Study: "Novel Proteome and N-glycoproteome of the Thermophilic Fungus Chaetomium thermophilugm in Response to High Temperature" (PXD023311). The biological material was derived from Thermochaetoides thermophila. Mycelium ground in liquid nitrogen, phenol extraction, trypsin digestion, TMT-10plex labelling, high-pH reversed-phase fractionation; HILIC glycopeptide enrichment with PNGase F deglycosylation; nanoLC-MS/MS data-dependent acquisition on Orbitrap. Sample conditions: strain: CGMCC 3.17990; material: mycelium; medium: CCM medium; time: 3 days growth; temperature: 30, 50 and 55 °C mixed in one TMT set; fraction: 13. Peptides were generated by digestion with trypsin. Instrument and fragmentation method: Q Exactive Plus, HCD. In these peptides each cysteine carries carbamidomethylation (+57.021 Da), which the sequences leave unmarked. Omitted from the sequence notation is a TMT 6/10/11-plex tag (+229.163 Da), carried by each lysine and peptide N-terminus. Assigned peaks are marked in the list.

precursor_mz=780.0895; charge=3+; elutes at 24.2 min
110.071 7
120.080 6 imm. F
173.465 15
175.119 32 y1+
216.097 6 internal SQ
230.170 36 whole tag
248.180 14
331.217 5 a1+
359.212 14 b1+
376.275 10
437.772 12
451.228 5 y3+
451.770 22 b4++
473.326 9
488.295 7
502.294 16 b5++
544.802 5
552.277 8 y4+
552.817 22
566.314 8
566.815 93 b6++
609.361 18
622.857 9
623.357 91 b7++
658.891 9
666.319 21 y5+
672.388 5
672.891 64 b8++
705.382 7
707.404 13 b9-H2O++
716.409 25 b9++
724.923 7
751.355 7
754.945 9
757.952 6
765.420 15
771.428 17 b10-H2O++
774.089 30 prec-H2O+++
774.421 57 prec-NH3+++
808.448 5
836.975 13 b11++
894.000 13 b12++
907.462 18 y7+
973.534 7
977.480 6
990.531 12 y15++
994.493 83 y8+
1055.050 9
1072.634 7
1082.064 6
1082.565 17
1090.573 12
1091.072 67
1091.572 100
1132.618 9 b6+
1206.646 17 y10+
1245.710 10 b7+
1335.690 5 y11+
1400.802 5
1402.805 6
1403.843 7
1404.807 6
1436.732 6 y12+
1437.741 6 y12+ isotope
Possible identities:
  EKGETELVSQLNTFER (99%)
Mods: only the fixed ones | Calculated monoisotopic mass: 2337.2582 Da | Error: -4.9 ppm | Matched intensity: 62% | Bonds covered: 11 of 15 | Protein's organism: Chaetomium thermophilum | Precursor neutral mass: 2337.247 Da | Order not shown by the fragments: K2-E4, Q10-L11, F14-E15